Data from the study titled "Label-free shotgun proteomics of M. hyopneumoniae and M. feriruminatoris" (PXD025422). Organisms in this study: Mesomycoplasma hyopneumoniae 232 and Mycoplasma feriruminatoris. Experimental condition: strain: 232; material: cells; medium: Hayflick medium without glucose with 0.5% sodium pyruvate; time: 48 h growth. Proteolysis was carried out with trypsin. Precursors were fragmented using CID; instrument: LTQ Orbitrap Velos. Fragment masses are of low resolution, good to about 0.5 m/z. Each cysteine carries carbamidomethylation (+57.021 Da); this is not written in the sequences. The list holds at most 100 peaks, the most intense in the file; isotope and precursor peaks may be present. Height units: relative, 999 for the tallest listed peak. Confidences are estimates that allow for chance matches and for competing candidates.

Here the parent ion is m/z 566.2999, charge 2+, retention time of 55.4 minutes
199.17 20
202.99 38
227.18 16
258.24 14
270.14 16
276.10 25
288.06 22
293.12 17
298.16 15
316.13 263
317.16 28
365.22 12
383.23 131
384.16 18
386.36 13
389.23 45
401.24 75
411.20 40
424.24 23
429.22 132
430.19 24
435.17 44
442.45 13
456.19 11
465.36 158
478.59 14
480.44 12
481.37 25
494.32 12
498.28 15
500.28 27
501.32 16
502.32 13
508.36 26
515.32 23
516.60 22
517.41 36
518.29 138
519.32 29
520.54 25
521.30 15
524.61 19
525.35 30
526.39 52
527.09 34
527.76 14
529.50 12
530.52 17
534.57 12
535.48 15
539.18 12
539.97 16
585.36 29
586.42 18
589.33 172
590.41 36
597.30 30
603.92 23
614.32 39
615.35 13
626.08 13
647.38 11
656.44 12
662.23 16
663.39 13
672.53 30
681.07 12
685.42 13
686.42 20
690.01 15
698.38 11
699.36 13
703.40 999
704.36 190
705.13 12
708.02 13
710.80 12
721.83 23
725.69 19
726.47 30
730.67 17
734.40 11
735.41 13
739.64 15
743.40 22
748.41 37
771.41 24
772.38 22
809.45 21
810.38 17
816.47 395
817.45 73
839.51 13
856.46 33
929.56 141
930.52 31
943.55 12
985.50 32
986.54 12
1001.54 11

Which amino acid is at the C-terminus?
K = lysine.

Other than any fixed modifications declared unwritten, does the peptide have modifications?
Nope.

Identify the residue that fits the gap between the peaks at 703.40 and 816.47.
The gap comes to 113.07. The residue that fits is leucine or isoleucine (L/I), residue mass 113.08.

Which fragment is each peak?
y2 +EK = 276.10, y3 +I = 389.23, y4 +E = 518.29, y5 +A = 589.33, y6 +N = 703.40, y7 +I = 816.47, y8 +L = 929.56, y8²⁺ = 465.36, b2 +SD = 202.99, b3 +L = 316.13, b4 +I = 429.22, b6 +NA = 614.32, b7 +E = 743.40, b8 +I = 856.46, b9 +E = 985.50, y4-H2O = 500.28, b4-H2O = 411.20, b5-H2O = 525.35, b6-NH3 = 597.30, a4 = 401.24, a5 = 515.32, b4+i = 430.19, y4+i = 519.32, y5+i = 590.41, b6+i = 615.35, y6+i = 704.36, y7+i = 817.45, y8+i = 930.52, b9+i = 986.54

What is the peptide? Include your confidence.
SDLINAEIEK
Est. probability: 0.99

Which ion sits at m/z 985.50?
Ion: b9. m/z: 985.50. Corresponds to the first 9 residues (SDLINAEIE), charge 1+.

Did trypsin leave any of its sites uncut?
Zero missed sites.

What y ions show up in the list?
y2, y3, y4, y5, y6, y7 and y8.

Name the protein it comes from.
AB hydrolase-1 domain-containing protein (mhp126, Q601S5, Mesomycoplasma hyopneumoniae), residues 255 to 264.